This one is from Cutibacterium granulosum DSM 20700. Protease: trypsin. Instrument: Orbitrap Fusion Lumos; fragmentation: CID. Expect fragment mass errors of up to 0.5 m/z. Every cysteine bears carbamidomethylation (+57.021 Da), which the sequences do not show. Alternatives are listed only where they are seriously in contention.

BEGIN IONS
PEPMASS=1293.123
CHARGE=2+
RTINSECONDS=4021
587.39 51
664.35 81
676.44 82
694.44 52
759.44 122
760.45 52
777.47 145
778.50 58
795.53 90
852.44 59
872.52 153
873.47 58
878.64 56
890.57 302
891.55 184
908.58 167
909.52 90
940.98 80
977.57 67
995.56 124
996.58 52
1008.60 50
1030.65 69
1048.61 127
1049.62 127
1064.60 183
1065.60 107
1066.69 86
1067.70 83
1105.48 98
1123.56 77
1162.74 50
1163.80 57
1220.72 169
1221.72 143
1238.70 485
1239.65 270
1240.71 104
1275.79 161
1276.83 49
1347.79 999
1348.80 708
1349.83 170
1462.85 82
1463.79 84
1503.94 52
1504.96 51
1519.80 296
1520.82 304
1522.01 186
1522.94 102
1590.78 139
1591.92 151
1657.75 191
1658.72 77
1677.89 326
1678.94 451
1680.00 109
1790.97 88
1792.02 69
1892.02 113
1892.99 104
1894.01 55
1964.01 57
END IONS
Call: EHIAATATISAGDPSVGETIAEAMDK, firm, 99%
PTMs: none
Elemental formula: C108H177N29O42S
Calculated monoisotopic mass: 2584.2327 Da
Explained intensity: 72%
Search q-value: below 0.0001
Measured neutral mass: 2584.231 Da
Peak identities: 1347.79 [y13], 1348.80 [y13+i], 1238.70 [b13], 1677.89 [y17], 1520.82 [y15+i], 890.57 [b9-H2O], 1519.80 [y15], 1239.65 [b13+i], 891.55 [b9-H2O+i], 1064.60 [y10], 1220.72 [b13-H2O], 908.58 [b9], 1591.92 [y16+i], 777.47 [y7 or b8-H2O], 1221.72 [b13-H2O+i], 1590.78 [y16], 1048.61 [b11-H2O], 995.56 [b10], 759.44 [y7-H2O], 1892.02 [y19], 1065.60 [y10+i], 1892.99 [y19+i], 795.53 [b8], 909.52 [b9+i], 1790.97 [y18], 1066.69 [b11], 1463.79 [y14+i], 1462.85 [y14], 676.44 [b7-H2O], 664.35 [y6], 1123.56 [b12], 1792.02 [y18+i], 977.57 [b10-H2O], 1163.80 [y11], 878.64 [y8], 694.44 [b7], 1503.94 [b16-H2O], 996.58 [b10+i], 1504.96 [b16-H2O+i], 1162.74 [b24²⁺]